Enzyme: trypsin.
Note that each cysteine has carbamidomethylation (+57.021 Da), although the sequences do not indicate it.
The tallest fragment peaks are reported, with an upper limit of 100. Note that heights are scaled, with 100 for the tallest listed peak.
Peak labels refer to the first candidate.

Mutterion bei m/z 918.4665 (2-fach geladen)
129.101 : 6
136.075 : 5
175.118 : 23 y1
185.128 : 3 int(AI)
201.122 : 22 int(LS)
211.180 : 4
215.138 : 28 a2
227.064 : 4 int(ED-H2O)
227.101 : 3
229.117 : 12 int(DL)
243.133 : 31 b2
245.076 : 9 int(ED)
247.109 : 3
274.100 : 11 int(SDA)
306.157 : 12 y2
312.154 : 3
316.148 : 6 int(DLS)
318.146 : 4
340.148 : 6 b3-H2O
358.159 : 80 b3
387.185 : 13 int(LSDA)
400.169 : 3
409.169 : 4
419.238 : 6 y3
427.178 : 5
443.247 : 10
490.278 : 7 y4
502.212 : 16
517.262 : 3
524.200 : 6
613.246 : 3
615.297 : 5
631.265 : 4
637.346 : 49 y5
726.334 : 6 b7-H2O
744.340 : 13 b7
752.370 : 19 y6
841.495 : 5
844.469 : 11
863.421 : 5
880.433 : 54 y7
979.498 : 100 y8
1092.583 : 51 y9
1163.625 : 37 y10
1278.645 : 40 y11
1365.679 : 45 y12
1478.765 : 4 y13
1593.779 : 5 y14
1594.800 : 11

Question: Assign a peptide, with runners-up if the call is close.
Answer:
1) LEDLSDAIVQDFALMR [99%]

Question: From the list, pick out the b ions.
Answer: b2, b3 and b7.

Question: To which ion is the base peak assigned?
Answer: The ion at m/z 979.498 is y8, corresponding to the last 8 residues (VQDFALMR), charge 1+.

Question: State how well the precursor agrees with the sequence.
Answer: Calculated m/z: 918.4640; error: +2.7 ppm.

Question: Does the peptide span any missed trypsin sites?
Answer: The peptide contains none.